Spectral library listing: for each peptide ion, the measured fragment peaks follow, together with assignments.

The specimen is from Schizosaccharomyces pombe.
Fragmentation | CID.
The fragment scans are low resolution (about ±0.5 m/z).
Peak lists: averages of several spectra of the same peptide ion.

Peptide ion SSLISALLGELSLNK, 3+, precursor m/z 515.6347
[237.10, 262]; [261.20, 171] = y2; [287.90, 131]; [301.20, 125]; [328.10, 119]; [329.30, 264]; [339.00, 71]; [371.60, 103];
[374.30, 222] = y3; [381.20, 93] = y7 2+; [384.30, 88]; [393.30, 274] = b8 2+; [401.10, 204] = b4; [412.90, 98] = b9-H2O 2+; [421.80, 116] = b9 2+; [428.60, 167];
[437.40, 196] = y8 2+; [443.20, 81] = y4-H2O; [444.20, 114]; [451.80, 92]; [453.20, 71]; [461.30, 578] = y4; [462.40, 96] = y4 iso1; [469.10, 142];
[471.40, 95]; [477.20, 118]; [479.40, 184]; [480.30, 119]; [485.30, 99]; [486.20, 126] = b10 2+; [497.30, 1000]; [498.20, 273];
[503.80, 629]; [541.30, 126] = b6-H2O; [542.90, 351] = b11 2+; [559.20, 117] = b6; [571.30, 88]; [572.20, 129]; [574.40, 250] = y5; [586.30, 234] = b12 2+;
[611.50, 75]; [614.40, 76]; [620.70, 131]; [629.50, 194] = y12 2+; [634.00, 135] = b13-H2O 2+; [636.50, 115]; [643.80, 84]; [654.40, 129];
[672.30, 397] = b7; [673.50, 101]; [677.00, 146]; [686.20, 286] = y13 2+; [700.00, 173] = b14 2+; [703.40, 104] = y6; [729.70, 79] = y14 2+; [742.60, 77] = y7-H2O;
[743.40, 271]; [760.50, 557] = y7; [761.40, 142] = y7 iso1; [767.40, 81]; [785.30, 251]; [842.30, 77] = b9; [971.40, 216] = b10; [1153.50, 73] = b12-H2O
Confidence: high

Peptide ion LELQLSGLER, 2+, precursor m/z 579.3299
[215.10, 64] = a2; [242.20, 62]; [243.20, 181] = b2; [244.20, 50]; [301.20, 549]; [304.20, 57] = y2; [414.20, 49]; [449.30, 64];
[458.40, 280] = y8 2+; [466.20, 55] = b4-H2O; [474.40, 264] = y4; [475.20, 85] = y4 iso1; [480.30, 55]; [483.70, 52]; [484.30, 89] = b4; [503.00, 58];
[517.00, 49]; [522.20, 67]; [526.80, 69]; [530.30, 52]; [535.50, 92]; [539.00, 56]; [543.60, 163]; [544.40, 176] = y5-NH3;
[546.70, 49]; [547.70, 56]; [548.40, 63]; [549.70, 72]; [551.30, 72]; [552.60, 215]; [553.30, 102]; [554.50, 74];
[557.00, 157]; [558.00, 122]; [559.10, 56]; [561.30, 1000] = y5; [562.50, 182]; [563.40, 118]; [564.40, 105]; [566.90, 133];
[567.50, 152]; [569.10, 104]; [570.00, 729] = prec-H2O 2+; [571.00, 208]; [597.40, 94] = b5; [628.50, 53]; [666.30, 57] = b6-H2O; [670.40, 49];
[671.90, 58]; [674.50, 435] = y6; [675.40, 82] = y6 iso1; [684.30, 124] = b6; [741.40, 58] = b7; [742.50, 137]; [743.40, 164]; [744.40, 56];
[755.20, 71]; [802.50, 329] = y7; [803.50, 62] = y7 iso1; [854.50, 65] = b8; [913.50, 111]; [914.40, 56]; [915.50, 462] = y8; [916.60, 140] = y8 iso1
Confidence: high

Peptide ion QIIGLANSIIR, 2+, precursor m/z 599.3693
[288.30, 31] = y2; [338.30, 19]; [355.20, 18]; [395.20, 54] = b4-NH3; [401.30, 13]; [478.90, 104] = y9 2+; [479.80, 26]; [488.40, 26] = y4;
[497.70, 18]; [501.10, 24]; [507.40, 65] = b5-H2O; [508.40, 79] = b5-NH3; [525.20, 20] = b5; [535.00, 18]; [536.00, 13]; [537.20, 16];
[545.70, 26]; [546.90, 15]; [558.10, 15]; [563.90, 129]; [564.70, 30]; [568.70, 14]; [572.50, 66]; [574.50, 24];
[576.40, 15]; [577.60, 37]; [578.60, 39]; [579.40, 60] = b6-NH3; [580.60, 26] = b6-NH3 iso1; [581.50, 79]; [582.30, 54]; [583.60, 18];
[584.40, 21] = y5-H2O; [585.40, 29] = y5-NH3; [586.60, 28]; [587.30, 43]; [588.00, 15]; [590.30, 1000] = prec-H2O 2+; [591.40, 115]; [668.10, 12];
[673.40, 243] = y6; [674.50, 40] = y6 iso1; [692.70, 14]; [697.60, 29]; [704.50, 14]; [705.40, 17]; [716.60, 15]; [722.10, 20];
[726.50, 23]; [750.00, 12]; [754.90, 19]; [760.60, 14]; [786.30, 25]; [796.50, 25]; [797.40, 22]; [843.60, 136] = y8;
[844.60, 20] = y8 iso1; [910.50, 16]; [956.60, 121] = y9; [957.60, 14] = y9 iso1; [1006.50, 21] = b10-NH3; [1013.40, 55]; [1014.50, 25]; [1023.70, 17]
Confidence: high

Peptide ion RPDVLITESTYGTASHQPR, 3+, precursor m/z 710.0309
[254.10, 146] = b2 or y2-H2O; [272.20, 220] = y2; [369.30, 177] = b3; [389.60, 145]; [400.30, 212] = y3; [426.50, 164]; [508.80, 183] = y9 2+; [537.30, 305] = y4;
[538.70, 194]; [581.20, 152]; [582.30, 148]; [602.80, 174] = y11 2+; [624.30, 703] = y5; [625.40, 175] = y5 iso1; [657.30, 303]; [658.10, 214];
[661.40, 256]; [666.50, 149]; [674.70, 404]; [678.70, 152]; [679.50, 142]; [683.50, 171]; [687.60, 213]; [688.30, 172];
[689.00, 196]; [690.30, 255]; [691.70, 406]; [692.20, 752]; [693.30, 196]; [694.40, 448] = b6; [695.40, 600] = y6; [696.40, 169] = y6 iso1;
[698.10, 1000]; [699.10, 146]; [700.60, 780]; [701.20, 614]; [757.50, 161]; [790.40, 207]; [795.40, 143] = b7; [796.40, 351] = y7;
[835.40, 168] = y8-H2O; [853.50, 966] = y8; [854.50, 344] = y8 iso1; [855.70, 198]; [856.50, 138]; [865.10, 188] = b16 2+; [880.70, 491] = y16 2+; [881.50, 178];
[889.40, 141]; [920.20, 228]; [924.50, 271] = b8; [925.50, 139] = b8 iso1; [929.20, 645] = b17 2+; [930.10, 260]; [938.30, 346] = y17 2+; [960.40, 209];
[961.50, 145]; [986.50, 222] = y18 2+; [986.90, 164]; [998.50, 141] = y9-H2O; [1016.50, 377] = y9; [1017.50, 170] = y9 iso1; [1094.60, 242] = b10-H2O; [1112.50, 206] = b10
Confidence: high

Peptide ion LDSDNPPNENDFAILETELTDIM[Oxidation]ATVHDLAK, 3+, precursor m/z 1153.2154
[510.30, 18]; [528.30, 14]; [545.20, 42] = b5; [666.20, 16]; [939.30, 17]; [940.00, 34]; [950.80, 73]; [958.80, 38] = y17 2+;
[964.90, 41]; [966.40, 94]; [972.10, 1000] = y26 3+; [972.90, 22]; [998.50, 28]; [999.40, 13]; [1001.60, 13]; [1004.30, 44];
[1005.10, 16]; [1010.00, 109] = y27 3+; [1010.50, 71]; [1015.10, 16]; [1050.50, 35] = y19 2+; [1051.50, 18]; [1071.50, 30]; [1077.30, 23] = y29 3+;
[1096.90, 13]; [1114.50, 27] = y10; [1115.60, 17] = y10 iso1; [1122.90, 14]; [1124.30, 49] = y20 2+; [1126.30, 34]; [1131.80, 46]; [1132.80, 29];
[1135.50, 60]; [1136.30, 51]; [1141.70, 43]; [1182.30, 24]; [1207.40, 21]; [1229.90, 19]; [1230.60, 14]; [1238.60, 162] = y22 2+;
[1239.30, 81]; [1292.20, 24]; [1294.40, 32]; [1303.20, 67]; [1304.20, 34]; [1330.50, 16]; [1349.00, 16]; [1360.30, 37] = y24 2+;
[1361.20, 18]; [1376.50, 19]; [1377.50, 18]; [1393.70, 14]; [1400.80, 30]; [1408.60, 149] = y25 2+; [1409.40, 268]; [1425.60, 96] = y13-H2O;
[1426.10, 20]; [1448.50, 86] = y26-H2O 2+; [1449.30, 62]; [1457.50, 980] = y26 2+; [1458.20, 311]; [1458.90, 20]; [1515.00, 31]; [1572.90, 16]
Confidence: high

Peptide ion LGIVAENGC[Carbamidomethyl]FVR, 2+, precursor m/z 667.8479
[274.30, 65] = y2; [284.20, 86] = b3; [341.20, 79]; [355.30, 147] = a4; [383.30, 100] = b4; [421.30, 165] = y3; [426.30, 94] = a5; [429.10, 108];
[454.10, 117] = b5; [517.60, 63]; [526.30, 130] = y9 2+; [555.30, 63] = a6; [559.10, 137]; [565.30, 64] = b6-H2O; [581.30, 192] = y4; [582.70, 150];
[583.50, 175] = b6; [615.00, 70]; [623.40, 91]; [626.60, 64]; [631.40, 80]; [632.20, 260]; [633.20, 88]; [635.40, 63];
[636.60, 114]; [638.40, 420] = y5; [639.50, 92] = y5 iso1; [640.40, 86]; [641.20, 335]; [641.80, 97]; [644.60, 70]; [645.30, 115];
[646.30, 104]; [647.10, 99]; [649.20, 265]; [650.30, 306]; [650.90, 92]; [652.30, 106]; [653.20, 74]; [654.90, 159];
[656.10, 184]; [657.00, 219]; [658.20, 554]; [659.20, 439]; [680.40, 116] = b7-NH3; [685.10, 68]; [697.20, 77] = b7; [737.40, 77] = b8-NH3;
[752.30, 523] = y6; [753.40, 115] = y6 iso1; [772.40, 142]; [854.90, 129]; [863.80, 166]; [864.50, 181]; [881.40, 706] = y7; [882.40, 220] = y7 iso1;
[935.50, 93] = y8-NH3; [952.40, 1000] = y8; [953.50, 316] = y8 iso1; [1051.40, 342] = y9; [1052.60, 123] = y9 iso1; [1143.50, 129] = b11-NH3; [1160.50, 209] = b11; [1161.50, 137] = b11 iso1
Confidence: high